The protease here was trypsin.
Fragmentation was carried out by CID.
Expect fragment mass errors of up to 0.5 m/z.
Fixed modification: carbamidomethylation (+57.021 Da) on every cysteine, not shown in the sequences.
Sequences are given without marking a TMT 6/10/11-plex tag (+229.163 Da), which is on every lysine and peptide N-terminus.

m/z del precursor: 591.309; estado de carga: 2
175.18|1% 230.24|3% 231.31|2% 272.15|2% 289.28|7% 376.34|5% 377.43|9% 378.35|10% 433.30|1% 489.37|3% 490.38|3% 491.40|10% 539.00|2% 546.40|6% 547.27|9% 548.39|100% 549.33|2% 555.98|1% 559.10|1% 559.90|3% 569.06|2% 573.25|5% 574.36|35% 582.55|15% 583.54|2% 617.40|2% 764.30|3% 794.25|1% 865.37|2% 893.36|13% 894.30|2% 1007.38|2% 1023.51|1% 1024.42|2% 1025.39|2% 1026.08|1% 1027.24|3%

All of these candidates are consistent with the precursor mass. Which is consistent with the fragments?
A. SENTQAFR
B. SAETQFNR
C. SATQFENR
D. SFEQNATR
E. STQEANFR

Choice C (SATQFENR). Ion types: b and y; matched: 5 for A, 7 for B, 10 for C, 5 for D and 6 for E.

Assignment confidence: high
What each peak is:
865.37 → y7
489.37 → b3 +SAT
764.30 → b5 +QF
893.36 → b6 +E
547.27 → y4-H2O
582.55 → precursor-H2O^2
894.30 → b6+i